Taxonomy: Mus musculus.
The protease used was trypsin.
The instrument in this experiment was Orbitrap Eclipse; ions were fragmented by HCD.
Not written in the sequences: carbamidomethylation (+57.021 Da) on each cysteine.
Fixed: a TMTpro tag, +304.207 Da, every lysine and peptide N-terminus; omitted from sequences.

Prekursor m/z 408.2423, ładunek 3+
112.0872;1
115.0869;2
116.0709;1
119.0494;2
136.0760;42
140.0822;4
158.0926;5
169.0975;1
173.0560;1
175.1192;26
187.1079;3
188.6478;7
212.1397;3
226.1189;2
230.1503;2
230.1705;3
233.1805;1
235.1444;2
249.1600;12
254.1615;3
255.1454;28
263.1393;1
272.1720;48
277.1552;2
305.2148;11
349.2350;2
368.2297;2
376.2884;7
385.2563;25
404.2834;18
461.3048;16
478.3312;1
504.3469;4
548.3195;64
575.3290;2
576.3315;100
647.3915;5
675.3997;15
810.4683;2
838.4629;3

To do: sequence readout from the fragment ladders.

With m/z 408.2423 and charge 3+, the precursor has a neutral mass of 1221.705 Da.

y ladder from the C-terminus, baseline water + proton = 19.018:
y1 175.1192: +156.1014 = R
y2 272.1720: +97.0528 = P
y3 385.2563: +113.0843 = L/I
y4 548.3195: +163.0632 = Y
y5 647.3915: +99.0720 = V
Interval from the last y ion to the full peptide (MH+): 575.32 = possibly D + R, after taking off the terminal +304.21

b series, read from the N-terminus, beginning at a proton (1.007):
b1 404.2834: +403.2761 = V with the terminal +304.21
b2 461.3048: +57.0214 = G
b3 576.3315: +115.0267 = D
b4 675.3997: +99.0682 = V
b5 838.4629: +163.0632 = Y
From the last b ion to the whole peptide (MH+ - H2O): 366.24 = residues not identified by this step

The matched peptide reads VGDVYIPR and has a calculated mass of 1221.704 Da. The masses do not tell L from I, so that choice is not read from the ladders.

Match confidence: high, 99%
Peak labels: 112.0872 [immonium R-NH3]; 136.0760 [immonium Y]; 158.0926 [y1-NH3]; 173.0560 [int GD]; 175.1192 [y1]; 235.1444 [int VY-CO]; 249.1600 [int YI-CO]; 254.1615 [y2-H2O]; 255.1454 [y2-NH3]; 263.1393 [int VY]; 272.1720 [y2]; 277.1552 [int YI]; 305.2148 [intact tag]; 368.2297 [y3-NH3]; 376.2884 [a1]; 385.2563 [y3]; 404.2834 [b1]; 461.3048 [b2]; 548.3195 [y4]; 576.3315 [b3]; 647.3915 [y5]; 675.3997 [b4]; 810.4683 [a5]; 838.4629 [b5]